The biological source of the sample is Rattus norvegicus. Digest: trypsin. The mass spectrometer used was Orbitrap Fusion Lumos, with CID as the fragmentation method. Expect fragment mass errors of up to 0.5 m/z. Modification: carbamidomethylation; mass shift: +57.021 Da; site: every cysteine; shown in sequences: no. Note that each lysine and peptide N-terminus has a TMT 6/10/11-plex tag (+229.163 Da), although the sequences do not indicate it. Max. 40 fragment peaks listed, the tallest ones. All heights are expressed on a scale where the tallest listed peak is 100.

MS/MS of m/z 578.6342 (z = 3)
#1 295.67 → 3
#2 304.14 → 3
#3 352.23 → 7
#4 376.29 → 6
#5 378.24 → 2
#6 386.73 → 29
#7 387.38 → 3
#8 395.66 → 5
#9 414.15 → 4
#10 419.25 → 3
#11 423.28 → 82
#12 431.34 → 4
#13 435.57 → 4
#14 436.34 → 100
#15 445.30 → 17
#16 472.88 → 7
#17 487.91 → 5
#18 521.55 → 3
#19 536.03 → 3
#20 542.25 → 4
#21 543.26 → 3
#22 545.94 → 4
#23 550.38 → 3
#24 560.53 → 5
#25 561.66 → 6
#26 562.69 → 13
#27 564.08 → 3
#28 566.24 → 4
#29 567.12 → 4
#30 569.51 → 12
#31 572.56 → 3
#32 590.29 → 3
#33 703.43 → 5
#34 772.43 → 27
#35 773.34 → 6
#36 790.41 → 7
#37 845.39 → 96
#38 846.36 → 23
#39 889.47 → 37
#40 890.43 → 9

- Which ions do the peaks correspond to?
  y2 (304.14), y3 (419.25), y7 (845.39), y7++ (423.28), y8++ (472.88), b3 (590.29), b4 (703.43), b5 (790.41), b6 (889.47), b6++ (445.30), b5-H2O (772.43), b6-H2O++ (436.34), y7 isotope (846.36), b6 isotope (890.43)

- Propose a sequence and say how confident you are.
  1. M[Oxidation]VNLSVPDTIDER (almost certain, 99%)

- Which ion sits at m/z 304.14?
  The signal at m/z 304.14 corresponds to y2, namely the last 2 residues (ER), charge 1+.

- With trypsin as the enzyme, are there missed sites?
  No, none.

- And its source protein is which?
  Lymphocyte cytosolic protein 1 (Lcp1, A0A8I6G984), residues 258 to 270; it is shared, with other genes numbering 1.

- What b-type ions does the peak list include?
  b3, b4, b5 and b6.